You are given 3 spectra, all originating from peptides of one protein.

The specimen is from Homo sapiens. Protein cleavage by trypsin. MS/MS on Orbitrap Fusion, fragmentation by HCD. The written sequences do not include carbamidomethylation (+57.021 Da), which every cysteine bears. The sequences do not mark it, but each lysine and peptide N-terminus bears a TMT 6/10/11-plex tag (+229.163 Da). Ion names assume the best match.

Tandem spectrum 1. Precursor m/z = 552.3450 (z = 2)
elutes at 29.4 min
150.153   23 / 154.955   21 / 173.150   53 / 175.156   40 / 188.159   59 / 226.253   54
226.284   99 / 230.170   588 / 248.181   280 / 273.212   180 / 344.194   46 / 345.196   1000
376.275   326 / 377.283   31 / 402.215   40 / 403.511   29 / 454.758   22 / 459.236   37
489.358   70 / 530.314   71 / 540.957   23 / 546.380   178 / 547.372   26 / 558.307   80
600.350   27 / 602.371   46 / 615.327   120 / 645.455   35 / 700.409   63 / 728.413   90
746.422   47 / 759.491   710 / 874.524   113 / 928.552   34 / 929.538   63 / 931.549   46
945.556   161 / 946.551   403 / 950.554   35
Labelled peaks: 230.17 is cleaved tag | 345.20 is b1 | 376.28 is y1 | 402.22 is b2 | 459.24 is b3 | 489.36 is y2 | 530.31 is a4 | 546.38 is y3 | 558.31 is b4 | 615.33 is b5 | 728.41 is b6 | 759.49 is y6
Potential peptides:
  N[Deamidated]GGVGIK 99%

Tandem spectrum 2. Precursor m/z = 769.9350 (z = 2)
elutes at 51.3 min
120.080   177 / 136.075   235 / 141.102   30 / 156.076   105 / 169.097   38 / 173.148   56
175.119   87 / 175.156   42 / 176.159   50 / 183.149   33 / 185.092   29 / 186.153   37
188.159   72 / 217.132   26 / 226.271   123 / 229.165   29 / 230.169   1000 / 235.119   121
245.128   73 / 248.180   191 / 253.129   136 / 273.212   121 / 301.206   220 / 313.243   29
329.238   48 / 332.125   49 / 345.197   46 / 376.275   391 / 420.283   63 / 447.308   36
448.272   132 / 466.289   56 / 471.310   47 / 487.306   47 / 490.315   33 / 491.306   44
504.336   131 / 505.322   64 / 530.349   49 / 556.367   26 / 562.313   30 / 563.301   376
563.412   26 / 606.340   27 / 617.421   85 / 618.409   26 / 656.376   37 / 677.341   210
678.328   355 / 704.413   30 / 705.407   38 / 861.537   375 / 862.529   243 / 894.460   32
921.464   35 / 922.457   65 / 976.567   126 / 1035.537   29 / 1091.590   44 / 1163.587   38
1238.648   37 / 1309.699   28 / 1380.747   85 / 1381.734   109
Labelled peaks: 120.08 is immonium F | 217.13 is internal-PF-CO | 230.17 is cleaved tag | 245.13 is internal-PF | 273.21 is a1 | 301.21 is b1 | 376.28 is y1 | 420.28 is a2 | 448.27 is b2 | 487.31 is y2-NH3 | 504.34 is y2 | 563.30 is b3 | 617.42 is y3 | 678.33 is b4 | 861.54 is y5 | 894.46 is a6 | 922.46 is b6 | 976.57 is y6 | 1035.54 is b7 | 1091.59 is y7 | 1163.59 is b8 | 1238.65 is y8
Potential peptides:
  AFN[Deamidated]DPFIQK 99%

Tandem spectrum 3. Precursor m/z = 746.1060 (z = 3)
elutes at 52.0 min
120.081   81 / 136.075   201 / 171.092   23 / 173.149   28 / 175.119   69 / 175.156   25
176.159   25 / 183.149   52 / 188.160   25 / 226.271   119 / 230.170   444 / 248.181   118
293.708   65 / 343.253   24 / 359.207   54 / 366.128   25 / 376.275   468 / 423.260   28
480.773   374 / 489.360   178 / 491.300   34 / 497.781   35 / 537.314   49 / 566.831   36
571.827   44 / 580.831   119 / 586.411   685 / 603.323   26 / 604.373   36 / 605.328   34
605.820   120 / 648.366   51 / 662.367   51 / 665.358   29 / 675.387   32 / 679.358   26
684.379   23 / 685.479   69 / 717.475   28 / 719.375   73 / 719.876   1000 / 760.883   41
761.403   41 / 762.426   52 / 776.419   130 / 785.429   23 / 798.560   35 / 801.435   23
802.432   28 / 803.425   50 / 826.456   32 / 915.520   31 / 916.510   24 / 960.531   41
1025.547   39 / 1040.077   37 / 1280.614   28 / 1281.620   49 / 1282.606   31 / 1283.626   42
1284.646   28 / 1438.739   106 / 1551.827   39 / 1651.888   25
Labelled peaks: 136.08 is immonium Y | 230.17 is cleaved tag | 293.71 is y3++ | 366.13 is internal-SYD | 376.28 is y1 | 423.26 is b3++ | 480.77 is b4++ | 489.36 is y2 | 537.31 is b5++ | 571.83 is b6-H2O++ | 580.83 is b6++ | 586.41 is y3 | 662.37 is b7++ | 685.48 is y4 | 719.88 is b8++ | 776.42 is b9++ | 798.56 is y5 | 960.53 is b4 | 1438.74 is b8 | 1551.83 is b9
Potential peptides:
  EKEN[Deamidated]LSYDLVPLK 99%

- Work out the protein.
  Heat shock protein 105 kDa (HSPH1, Q92598).

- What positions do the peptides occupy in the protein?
  AFNDPFIQK (74-82), EKENLSYDLVPLK (83-95), NGGVGIK (96-102).

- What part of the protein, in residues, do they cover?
  Together they cover 29 out of 858 residues (3%).